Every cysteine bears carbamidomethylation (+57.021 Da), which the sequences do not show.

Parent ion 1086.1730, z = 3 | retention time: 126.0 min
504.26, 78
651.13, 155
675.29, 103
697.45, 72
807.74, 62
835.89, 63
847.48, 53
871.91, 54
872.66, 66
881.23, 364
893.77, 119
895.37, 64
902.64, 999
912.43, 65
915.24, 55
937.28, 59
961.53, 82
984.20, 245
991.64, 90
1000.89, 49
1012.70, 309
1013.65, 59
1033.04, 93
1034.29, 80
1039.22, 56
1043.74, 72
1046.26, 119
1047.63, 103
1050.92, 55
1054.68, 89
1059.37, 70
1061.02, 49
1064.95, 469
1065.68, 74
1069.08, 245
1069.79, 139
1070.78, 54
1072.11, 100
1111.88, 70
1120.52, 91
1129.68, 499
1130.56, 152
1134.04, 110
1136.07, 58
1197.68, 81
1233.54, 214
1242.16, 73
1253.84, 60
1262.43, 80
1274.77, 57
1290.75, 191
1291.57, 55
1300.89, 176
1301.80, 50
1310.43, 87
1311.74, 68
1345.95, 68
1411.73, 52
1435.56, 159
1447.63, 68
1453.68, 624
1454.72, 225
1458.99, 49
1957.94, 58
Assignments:
651.13	y13++
893.77	y17-H2O++
902.64	y17++
961.53	y10
984.20	y18++
991.64	b8
1012.70	y19++
1069.08	y20++
1111.88	y12-H2O
1120.52	b9
1129.68	y12
1130.56	y12 iso1
1134.04	y21++
1197.68	y22++
1233.54	b10
1262.43	y23++ or b21++
1290.75	b11 or b22++
1300.89	y13
1301.80	y13 iso1
1311.74	y24++
1435.56	b12-H2O
1453.68	b12
1454.72	b12 iso1
ID: ESCEEVEQELGYPCFVK(carb)PANLGSSVGISK
Confidence: toss-up
Measured neutral mass: 3255.497 Da

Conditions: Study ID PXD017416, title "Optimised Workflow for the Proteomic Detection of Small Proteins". Material from Bacillus subtilis subsp. subtilis str. 168 was analysed. Sample details: strain: 168 trp+; material: cells; extract: Lys-C digest; method: LTQ Orbitrap Elite, CID. Peptides were fragmented with CID. The fragment scans are low resolution (about ±0.5 m/z).